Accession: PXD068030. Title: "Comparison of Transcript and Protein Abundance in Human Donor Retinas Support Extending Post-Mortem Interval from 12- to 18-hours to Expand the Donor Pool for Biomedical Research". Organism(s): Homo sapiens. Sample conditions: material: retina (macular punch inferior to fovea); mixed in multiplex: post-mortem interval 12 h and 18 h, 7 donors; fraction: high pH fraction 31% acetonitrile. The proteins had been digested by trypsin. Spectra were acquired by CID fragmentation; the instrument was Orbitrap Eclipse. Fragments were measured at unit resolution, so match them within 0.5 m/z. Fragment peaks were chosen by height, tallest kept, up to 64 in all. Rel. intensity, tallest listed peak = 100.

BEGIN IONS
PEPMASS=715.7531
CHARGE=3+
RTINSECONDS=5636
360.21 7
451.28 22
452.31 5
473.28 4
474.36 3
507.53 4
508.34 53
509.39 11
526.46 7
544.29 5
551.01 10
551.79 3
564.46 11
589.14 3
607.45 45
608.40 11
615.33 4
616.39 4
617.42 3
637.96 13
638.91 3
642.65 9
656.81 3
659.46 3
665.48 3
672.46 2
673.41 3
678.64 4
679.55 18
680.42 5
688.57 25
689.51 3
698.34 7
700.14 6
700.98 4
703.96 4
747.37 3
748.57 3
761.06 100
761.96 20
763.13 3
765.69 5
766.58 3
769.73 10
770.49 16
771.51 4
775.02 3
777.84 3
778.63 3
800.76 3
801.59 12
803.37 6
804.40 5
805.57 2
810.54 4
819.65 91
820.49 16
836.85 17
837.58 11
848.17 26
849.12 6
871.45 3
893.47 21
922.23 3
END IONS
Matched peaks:
451.28  y1+
508.34  y2+
607.45  y3+
770.49  y4+
871.45  y5+
564.46  b8++
637.96  b9++
688.57  b10++
819.65  b12++
679.55  b10-H2O++
761.06  b11-H2O++
452.31  y1+ 13C
509.39  y2+ 13C
608.40  y3+ 13C
771.51  y4+ 13C
Interpretation: (tmtpro)-ELAPEAVLFTYVGK(tmtpro) [highly likely, 90%]
Modified residues: a TMTpro tag on the N-terminus and a TMTpro tag on K14; Calculated mass: 2144.2378 Da; Intensity explained: 59%; Cleavages seen: 6 of 13; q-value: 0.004; Organism: Homo sapiens; Precursor neutral mass: 2144.237 Da; Order not fixed by the main ion series: E1-L8